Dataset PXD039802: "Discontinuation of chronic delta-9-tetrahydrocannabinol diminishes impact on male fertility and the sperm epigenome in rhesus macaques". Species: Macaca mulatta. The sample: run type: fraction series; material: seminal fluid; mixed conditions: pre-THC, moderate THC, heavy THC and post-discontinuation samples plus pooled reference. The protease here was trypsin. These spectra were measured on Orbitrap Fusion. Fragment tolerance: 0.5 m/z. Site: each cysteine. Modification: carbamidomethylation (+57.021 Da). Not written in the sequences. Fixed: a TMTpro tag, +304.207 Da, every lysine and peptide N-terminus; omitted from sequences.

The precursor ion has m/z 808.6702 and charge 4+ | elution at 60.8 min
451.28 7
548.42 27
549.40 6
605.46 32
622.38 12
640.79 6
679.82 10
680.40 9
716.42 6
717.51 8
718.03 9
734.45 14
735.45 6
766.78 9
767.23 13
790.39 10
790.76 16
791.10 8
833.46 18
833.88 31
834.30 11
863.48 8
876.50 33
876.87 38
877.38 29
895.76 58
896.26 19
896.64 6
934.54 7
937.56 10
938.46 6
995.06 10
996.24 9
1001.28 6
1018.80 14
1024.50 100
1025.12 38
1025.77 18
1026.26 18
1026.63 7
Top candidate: CCKADDKEACFAEEGPK
Conf.: secure
Alternatives: none in contention
Modifications: only the fixed ones | Formula: C113[13C]28H227N27[15N]8O43S3 | Bonds covered: 11 of 16 | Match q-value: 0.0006 | Residues whose order the peaks leave open: C1-D5, A9-C10
Peak labels: y1 (451.28), y2 (548.42), y2 M+1 (549.40), y3 (605.46), b5^2 (622.38), b8^3 (640.79), b6^2 (679.82), y4-H2O (716.42), y4-NH3 (717.51), b10^3 (718.03), y4 (734.45), y4 M+1 (735.45), b12^3 (790.76), b13^3 (833.88), y5 (863.48), b14^3 (876.87), b15^3 (895.76), b7^2 (896.26), y6 (934.54), y11^2 (937.56), y12^2 (995.06)